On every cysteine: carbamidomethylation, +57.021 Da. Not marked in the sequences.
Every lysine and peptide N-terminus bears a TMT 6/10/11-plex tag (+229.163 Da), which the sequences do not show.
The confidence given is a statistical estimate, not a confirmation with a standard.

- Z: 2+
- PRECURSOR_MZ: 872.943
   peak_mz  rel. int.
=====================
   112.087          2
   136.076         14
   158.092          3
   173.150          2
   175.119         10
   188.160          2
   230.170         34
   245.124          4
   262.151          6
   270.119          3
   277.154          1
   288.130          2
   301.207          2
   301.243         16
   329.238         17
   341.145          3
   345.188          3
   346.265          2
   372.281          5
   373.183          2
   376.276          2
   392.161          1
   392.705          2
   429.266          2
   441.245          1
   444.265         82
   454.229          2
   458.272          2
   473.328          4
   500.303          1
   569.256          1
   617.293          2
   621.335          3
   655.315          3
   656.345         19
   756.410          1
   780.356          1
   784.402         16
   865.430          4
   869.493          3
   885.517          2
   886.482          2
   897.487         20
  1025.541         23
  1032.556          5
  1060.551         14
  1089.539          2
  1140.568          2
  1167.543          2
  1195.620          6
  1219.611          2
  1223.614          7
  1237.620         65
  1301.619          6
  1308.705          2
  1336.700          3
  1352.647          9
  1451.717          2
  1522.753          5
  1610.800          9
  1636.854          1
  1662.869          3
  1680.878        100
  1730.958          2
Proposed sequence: VDPDQLYYLM[Oxidation]SR (confidence 99%)
PTMs: oxidation on M10
Elemental formula: C75[13C]4H122N17[15N]O24S
Calculated monoisotopic mass: 1743.8705 Da
Intensity explained: 71%
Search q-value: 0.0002
Precursor neutral mass: 1743.871 Da
Matched peaks:
112.087,imm. R-NH3
136.076,imm. Y
158.092,y_1-NH3
175.119,y_1
230.170,tag ion
245.124,y_2-NH3
262.151,y_2
277.154,LY internal
301.243,a_1
329.238,b_1
341.145,PDQ internal
345.188,y_3-CH4SO
392.161,y_3-NH3
444.265,b_2
454.229,PDQL internal
458.272,y_4-CH4SO
617.293,PDQLY internal
621.335,y_5-CH4SO
656.345,b_4
756.410,a_5
780.356,PDQLYY internal
784.402,b_5
869.493,a_6
897.487,b_6
1025.541,y_8-CH4SO
1032.556,a_7
1060.551,b_7
1089.539,y_8
1140.568,y_9-CH4SO
1195.620,a_8
1223.614,b_8
1237.620,y_10-CH4SO
1301.619,y_10
1308.705,a_9
1336.700,b_9
1352.647,y_11-CH4SO

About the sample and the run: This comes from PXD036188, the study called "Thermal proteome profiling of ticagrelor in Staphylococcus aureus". Derived from Staphylococcus aureus. Sample conditions: tmt mix: ticagrelor doses and temperatures (2D thermal proteome profiling). Proteins were proteolysed with trypsin. The instrument used was Q Exactive.